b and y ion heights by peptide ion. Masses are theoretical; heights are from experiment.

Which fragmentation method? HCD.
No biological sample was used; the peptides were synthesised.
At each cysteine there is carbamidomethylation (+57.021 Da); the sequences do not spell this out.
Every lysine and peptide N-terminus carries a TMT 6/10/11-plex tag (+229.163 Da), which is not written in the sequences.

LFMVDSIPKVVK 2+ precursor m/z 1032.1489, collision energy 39
MZ=343.2543|INT=0.650 (b1)
MZ=376.2757|INT=0.690 (y1)
MZ=475.3441|INT=0.220 (y2)
MZ=490.3227|INT=0.530 (b2)
MZ=571.4073|INT=0.050 (y6++)
MZ=574.4125|INT=0.140 (y3)
MZ=614.9233|INT=0.200 (y7++)
MZ=621.3632|INT=0.480 (b3)
MZ=672.4368|INT=0.030 (y8++)
MZ=720.4316|INT=0.200 (b4)
MZ=721.9709|INT=0.030 (y9++)
MZ=745.4463|INT=0.130 (b9++)
MZ=794.9805|INT=0.100 (b10++)
MZ=835.4586|INT=0.580 (b5)
MZ=844.5147|INT=0.080 (b11++)
MZ=861.0255|INT=0.060 (y11++)
MZ=922.4905|INT=0.440 (b6)
MZ=931.6705|INT=0.040 (y4)
MZ=1028.7233|INT=1.000 (y5)
MZ=1035.5746|INT=0.230 (b7)
MZ=1141.8073|INT=0.070 (y6)
MZ=1228.8394|INT=0.190 (y7)
MZ=1343.8662|INT=0.090 (y8)
MZ=1442.9347|INT=0.060 (y9)
MZ=1489.8853|INT=0.030 (b9)
MZ=1573.9751|INT=0.050 (y10)
MZ=1721.0436|INT=0.030 (y11)

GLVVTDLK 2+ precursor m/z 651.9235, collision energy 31
MZ=287.1917|INT=0.110 (b1)
MZ=376.2757|INT=0.200 (y1)
MZ=400.2757|INT=0.290 (b2)
MZ=489.3598|INT=1.000 (y2)
MZ=499.3441|INT=0.450 (b3)
MZ=598.4125|INT=0.320 (b4)
MZ=604.3867|INT=0.100 (y3)
MZ=699.4603|INT=0.080 (b5)
MZ=705.4344|INT=0.320 (y4)
MZ=804.5028|INT=0.400 (y5)
MZ=814.4872|INT=0.870 (b6)
MZ=903.5712|INT=0.280 (y6)
MZ=927.5712|INT=0.080 (b7)
MZ=1016.6553|INT=0.080 (y7)

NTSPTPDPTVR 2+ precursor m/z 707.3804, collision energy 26
MZ=175.1190|INT=0.040 (y1)
MZ=344.2131|INT=0.030 (b1)
MZ=445.2608|INT=0.030 (b2)
MZ=472.2878|INT=1.000 (y4)
MZ=532.2928|INT=0.060 (b3)
MZ=684.3675|INT=0.010 (y6)
MZ=730.3933|INT=0.030 (b5)
MZ=882.4680|INT=0.040 (y8)
MZ=942.4730|INT=0.790 (b7)
MZ=969.5000|INT=0.020 (y9)
MZ=1070.5476|INT=0.020 (y10)
MZ=1239.6418|INT=0.020 (b10)

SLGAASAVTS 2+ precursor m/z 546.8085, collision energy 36
MZ=106.0499|INT=0.060 (y1)
MZ=207.0975|INT=0.470 (y2)
MZ=317.2022|INT=0.050 (b1)
MZ=430.2863|INT=0.080 (b2)
MZ=487.3078|INT=0.130 (b3)
MZ=558.3448|INT=0.330 (b4)
MZ=629.3820|INT=0.390 (b5)
MZ=716.4140|INT=0.600 (b6)
MZ=787.4511|INT=1.000 (b7)
MZ=886.5195|INT=0.250 (b8)

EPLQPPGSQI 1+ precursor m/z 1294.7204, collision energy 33
MZ=359.2128|INT=0.240 (b1)
MZ=456.2656|INT=0.040 (b2)
MZ=501.2667|INT=0.100 (y5)
MZ=569.3496|INT=0.170 (b3)
MZ=598.3195|INT=1.000 (y6)
MZ=697.4082|INT=0.620 (b4)
MZ=794.4610|INT=0.040 (b5)
MZ=936.5149|INT=0.050 (y9)
MZ=948.5352|INT=0.010 (b7)
MZ=1035.5673|INT=0.010 (b8)
MZ=1163.6259|INT=0.010 (b9)

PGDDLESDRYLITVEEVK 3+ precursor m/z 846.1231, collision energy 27
MZ=376.2757|INT=0.710 (y1)
MZ=475.3441|INT=0.450 (y2)
MZ=499.2714|INT=0.770 (b3)
MZ=604.3867|INT=0.370 (y3)
MZ=607.7961|INT=0.250 (b9++)
MZ=614.2983|INT=0.740 (b4)
MZ=733.4293|INT=0.390 (y4)
MZ=739.9426|INT=0.990 (y10++)
MZ=745.8699|INT=0.160 (b11++)
MZ=802.4119|INT=0.270 (b12++)
MZ=832.4977|INT=0.140 (y5)
MZ=840.9721|INT=0.580 (y12++)
MZ=852.9357|INT=0.150 (b13++)
MZ=856.4250|INT=0.190 (b6)
MZ=902.4700|INT=0.200 (b14++)
MZ=933.5454|INT=0.250 (y6)
MZ=962.0355|INT=1.000 (y14++)
MZ=966.9912|INT=0.390 (b15++)
MZ=1019.5490|INT=0.720 (y15++)
MZ=1031.5126|INT=0.380 (b16++)
MZ=1058.4840|INT=0.380 (b8)

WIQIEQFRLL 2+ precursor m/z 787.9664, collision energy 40
MZ=132.1019|INT=0.030 (y1)
MZ=245.1860|INT=0.110 (y2)
MZ=401.2871|INT=0.080 (y3)
MZ=416.2495|INT=1.000 (b1)
MZ=529.3336|INT=0.650 (b2)
MZ=548.3555|INT=0.120 (y4)
MZ=657.3922|INT=0.880 (b3)
MZ=665.8771|INT=0.120 (b8++)
MZ=676.4141|INT=0.290 (y5)
MZ=770.4763|INT=0.400 (b4)
MZ=805.4567|INT=0.140 (y6)
MZ=899.5188|INT=0.370 (b5)
MZ=918.5407|INT=0.120 (y7)
MZ=1027.5774|INT=0.160 (b6)
MZ=1046.5994|INT=0.320 (y8)
MZ=1159.6833|INT=0.260 (y9)
MZ=1174.6458|INT=0.090 (b7)